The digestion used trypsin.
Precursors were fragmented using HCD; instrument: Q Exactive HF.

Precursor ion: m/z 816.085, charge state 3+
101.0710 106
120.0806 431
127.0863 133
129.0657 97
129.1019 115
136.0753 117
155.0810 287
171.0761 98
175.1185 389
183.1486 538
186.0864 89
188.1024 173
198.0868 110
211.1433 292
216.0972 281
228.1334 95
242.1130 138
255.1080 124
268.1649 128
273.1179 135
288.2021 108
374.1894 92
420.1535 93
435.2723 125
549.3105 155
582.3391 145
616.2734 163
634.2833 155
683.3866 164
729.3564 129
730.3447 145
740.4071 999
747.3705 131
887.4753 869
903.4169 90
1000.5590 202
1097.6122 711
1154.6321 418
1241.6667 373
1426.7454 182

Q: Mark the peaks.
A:
101.0710,internal GA-CO
120.0806,immonium F
127.0863,internal GP-CO
129.0657,internal GA
155.0810,internal GP
175.1185,y1
183.1486,internal PL-CO
186.0864,internal GGA
188.1024,a2
198.0868,b2-H2O
211.1433,internal PL
216.0972,b2
242.1130,internal SGP
255.1080,b3-H2O
268.1649,internal GPL
273.1179,b3
288.2021,y2
420.1535,b4
435.2723,y3
549.3105,y9++
582.3391,y4
616.2734,b6-H2O
634.2833,b6
683.3866,y5
729.3564,b7-H2O
730.3447,b7-NH3
740.4071,y6
747.3705,b7
887.4753,y7
903.4169,b9-H2O
1000.5590,y8
1097.6122,y9
1154.6321,y10
1241.6667,y11
1426.7454,y14

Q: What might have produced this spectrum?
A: NTGM(ox)TLLSSVGGASGPLFGTFFIR
Chance of being right: 99%

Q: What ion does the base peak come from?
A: That's y6 at m/z 740.4071, in other words the last 6 residues (GTFFIR), charge 1+.

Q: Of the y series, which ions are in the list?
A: y1, y2, y3, y4, y5, y6, y7, y8, y9, y10, y11 and y14.